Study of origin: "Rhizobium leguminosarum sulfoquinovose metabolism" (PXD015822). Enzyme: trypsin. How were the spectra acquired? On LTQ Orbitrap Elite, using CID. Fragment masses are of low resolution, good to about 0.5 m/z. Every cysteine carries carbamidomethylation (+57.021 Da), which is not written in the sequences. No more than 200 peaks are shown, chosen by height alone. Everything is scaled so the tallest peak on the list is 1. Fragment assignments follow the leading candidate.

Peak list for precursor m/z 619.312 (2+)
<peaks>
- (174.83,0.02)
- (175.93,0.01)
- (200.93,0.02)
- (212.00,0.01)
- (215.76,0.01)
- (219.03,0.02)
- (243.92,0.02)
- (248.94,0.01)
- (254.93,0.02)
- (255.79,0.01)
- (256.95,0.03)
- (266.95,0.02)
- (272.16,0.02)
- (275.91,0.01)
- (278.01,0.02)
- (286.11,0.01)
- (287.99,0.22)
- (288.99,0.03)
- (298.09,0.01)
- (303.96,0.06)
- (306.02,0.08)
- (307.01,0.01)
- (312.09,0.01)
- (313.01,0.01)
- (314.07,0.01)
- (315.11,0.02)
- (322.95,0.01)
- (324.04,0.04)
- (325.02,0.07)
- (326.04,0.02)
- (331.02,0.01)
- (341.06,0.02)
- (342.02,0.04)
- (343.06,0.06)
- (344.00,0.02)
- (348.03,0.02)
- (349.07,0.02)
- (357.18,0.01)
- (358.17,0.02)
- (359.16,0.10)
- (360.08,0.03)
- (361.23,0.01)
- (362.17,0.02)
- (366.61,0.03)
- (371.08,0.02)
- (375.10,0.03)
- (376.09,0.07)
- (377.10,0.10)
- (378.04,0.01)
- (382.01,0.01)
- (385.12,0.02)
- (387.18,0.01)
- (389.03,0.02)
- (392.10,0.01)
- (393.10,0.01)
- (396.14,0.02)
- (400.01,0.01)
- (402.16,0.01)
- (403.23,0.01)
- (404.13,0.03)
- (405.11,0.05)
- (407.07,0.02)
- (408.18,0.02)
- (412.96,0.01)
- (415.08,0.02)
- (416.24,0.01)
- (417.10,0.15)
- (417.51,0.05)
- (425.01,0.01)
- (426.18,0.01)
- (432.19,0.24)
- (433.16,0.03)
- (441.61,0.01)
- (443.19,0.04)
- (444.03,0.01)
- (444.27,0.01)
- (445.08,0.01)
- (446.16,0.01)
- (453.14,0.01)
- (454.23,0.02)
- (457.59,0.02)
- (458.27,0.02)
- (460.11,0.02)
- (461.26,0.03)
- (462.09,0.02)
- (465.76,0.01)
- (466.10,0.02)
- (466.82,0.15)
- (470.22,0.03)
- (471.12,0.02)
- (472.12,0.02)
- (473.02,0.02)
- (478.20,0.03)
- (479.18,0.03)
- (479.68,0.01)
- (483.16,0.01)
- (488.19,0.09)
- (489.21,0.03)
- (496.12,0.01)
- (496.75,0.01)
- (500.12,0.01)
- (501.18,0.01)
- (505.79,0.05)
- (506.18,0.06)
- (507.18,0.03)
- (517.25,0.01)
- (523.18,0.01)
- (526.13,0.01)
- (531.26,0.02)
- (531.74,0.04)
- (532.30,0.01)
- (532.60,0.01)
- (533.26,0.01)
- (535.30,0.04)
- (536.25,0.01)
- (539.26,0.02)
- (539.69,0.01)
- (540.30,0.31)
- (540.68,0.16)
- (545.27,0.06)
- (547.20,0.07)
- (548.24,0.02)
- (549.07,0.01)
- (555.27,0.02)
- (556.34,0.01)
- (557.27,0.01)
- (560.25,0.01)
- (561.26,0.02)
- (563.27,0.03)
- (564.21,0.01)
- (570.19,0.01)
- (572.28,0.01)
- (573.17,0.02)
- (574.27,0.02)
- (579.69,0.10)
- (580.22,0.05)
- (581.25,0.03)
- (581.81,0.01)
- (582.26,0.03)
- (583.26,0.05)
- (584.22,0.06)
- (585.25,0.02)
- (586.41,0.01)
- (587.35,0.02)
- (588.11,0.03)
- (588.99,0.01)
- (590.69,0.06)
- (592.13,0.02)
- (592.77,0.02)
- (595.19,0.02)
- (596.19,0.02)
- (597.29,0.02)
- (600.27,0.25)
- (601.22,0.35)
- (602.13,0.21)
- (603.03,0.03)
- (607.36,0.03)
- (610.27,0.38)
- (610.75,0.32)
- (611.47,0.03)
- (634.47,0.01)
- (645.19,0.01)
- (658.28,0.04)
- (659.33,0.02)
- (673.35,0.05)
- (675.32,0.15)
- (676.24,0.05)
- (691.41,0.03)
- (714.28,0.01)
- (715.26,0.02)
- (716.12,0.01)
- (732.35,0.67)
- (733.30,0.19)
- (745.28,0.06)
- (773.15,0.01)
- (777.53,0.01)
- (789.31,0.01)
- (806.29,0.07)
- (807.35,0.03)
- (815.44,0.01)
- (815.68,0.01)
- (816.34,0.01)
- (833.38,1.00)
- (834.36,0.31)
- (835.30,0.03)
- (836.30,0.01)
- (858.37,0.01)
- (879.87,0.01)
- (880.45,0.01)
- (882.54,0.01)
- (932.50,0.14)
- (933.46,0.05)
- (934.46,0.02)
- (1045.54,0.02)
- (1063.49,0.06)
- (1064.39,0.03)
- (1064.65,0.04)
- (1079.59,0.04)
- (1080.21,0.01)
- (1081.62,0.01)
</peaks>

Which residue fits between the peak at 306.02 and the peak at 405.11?
Spacing 99.09 -> valine (V), residue mass 99.07.

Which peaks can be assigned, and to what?
432.19 = y3 +KER, 547.20 = y4 +D, 675.32 = y6 +GA, 732.35 = y7 +G, 833.38 = y8 +T, 417.10 = y8++, 932.50 = y9 +V, 466.82 = y9++, 1079.59 = y10 +F, 540.30 = y10++, 306.02 = b3 +GTF, 405.11 = b4 +V, 506.18 = b5 +T, 563.27 = b6 +G, 691.41 = b8 +GA, 806.29 = b9 +D, 1063.49 = b11 +KE, 600.27 = y5-H2O, 658.28 = y6-NH3, 287.99 = b3-H2O, 488.19 = b5-H2O, 545.27 = b6-H2O, 673.35 = b8-H2O, 377.10 = a4, 478.20 = a5, 610.27 = p-H2O++, 433.16 = y3 isotope, 489.21 = b5-H2O isotope, 507.18 = b5 isotope, 548.24 = y4 isotope, 564.21 = b6 isotope, 659.33 = y6-NH3 isotope, 676.24 = y6 isotope, 733.30 = y7 isotope, 807.35 = b9 isotope, 834.36 = y8 isotope, 933.46 = y9 isotope, 1064.39 = b11 isotope

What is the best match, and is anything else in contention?
GTFVTGGADKER
ID confidence: 99%

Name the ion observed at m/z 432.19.
At m/z 432.19 the ion is y3, which denotes the last 3 residues (KER), charge 1+.

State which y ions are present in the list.
y3, y4, y6, y7, y8, y9 and y10.